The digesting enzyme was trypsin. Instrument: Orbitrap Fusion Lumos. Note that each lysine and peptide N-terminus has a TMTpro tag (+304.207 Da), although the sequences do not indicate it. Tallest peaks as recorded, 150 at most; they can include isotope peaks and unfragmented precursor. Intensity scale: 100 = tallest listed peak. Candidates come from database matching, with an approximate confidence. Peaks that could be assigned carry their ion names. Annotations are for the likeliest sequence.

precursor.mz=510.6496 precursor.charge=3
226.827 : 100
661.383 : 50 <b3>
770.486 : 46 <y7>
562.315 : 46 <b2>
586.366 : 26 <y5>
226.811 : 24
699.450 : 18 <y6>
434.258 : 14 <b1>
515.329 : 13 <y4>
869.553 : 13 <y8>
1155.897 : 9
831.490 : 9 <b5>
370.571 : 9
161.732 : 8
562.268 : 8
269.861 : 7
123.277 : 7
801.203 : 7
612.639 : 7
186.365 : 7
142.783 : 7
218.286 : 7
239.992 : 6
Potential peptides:
1. EQVVALANLLR [confident]
PTMs: only the fixed ones
Molecular formula: C62[13C]7H121N17[15N]2O19
Theoretical neutral mass: 1528.9262 Da
Error: +0.5 ppm
Matched intensity: 52%
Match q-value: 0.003
Measured neutral mass: 1528.927 Da
Order not fixed by the main ion series: N8-R11